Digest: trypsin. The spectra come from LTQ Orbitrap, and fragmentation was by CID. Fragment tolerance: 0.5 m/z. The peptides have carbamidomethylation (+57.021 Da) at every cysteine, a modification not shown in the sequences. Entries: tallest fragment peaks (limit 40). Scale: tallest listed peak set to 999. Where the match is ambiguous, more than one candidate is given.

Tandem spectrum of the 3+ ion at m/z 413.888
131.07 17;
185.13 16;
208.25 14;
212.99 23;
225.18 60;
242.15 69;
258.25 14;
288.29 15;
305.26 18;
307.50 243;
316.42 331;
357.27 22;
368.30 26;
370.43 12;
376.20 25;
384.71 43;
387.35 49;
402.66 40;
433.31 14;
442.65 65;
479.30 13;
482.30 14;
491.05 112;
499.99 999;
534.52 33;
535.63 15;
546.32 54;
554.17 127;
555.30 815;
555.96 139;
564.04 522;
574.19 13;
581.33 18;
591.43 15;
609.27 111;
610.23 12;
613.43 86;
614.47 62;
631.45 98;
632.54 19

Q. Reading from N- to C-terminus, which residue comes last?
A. Arginine, written R.

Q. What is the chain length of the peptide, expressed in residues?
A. 10 residues in total.

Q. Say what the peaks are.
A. 387.35 (y3), 534.52 (y4), 631.45 (y5), 316.42 (y5++), 384.71 (y6++), 499.99 (y8++), 564.04 (y9++), 242.15 (b2), 357.27 (b3), 609.27 (b5), 491.05 (y8-H2O++), 225.18 (b2-NH3), 535.63 (y4 isotope), 610.23 (b5 isotope), 632.54 (y5 isotope)

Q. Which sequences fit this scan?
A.
1. IQDDHPFVIR | very high

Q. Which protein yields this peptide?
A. FAD-dependent oxidoreductase (LNN31_07980, A0ABY6HLH2, Acetobacterium wieringae), residues 612 to 621 (shared; other genes: 5).

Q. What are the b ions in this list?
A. b2, b3 and b5.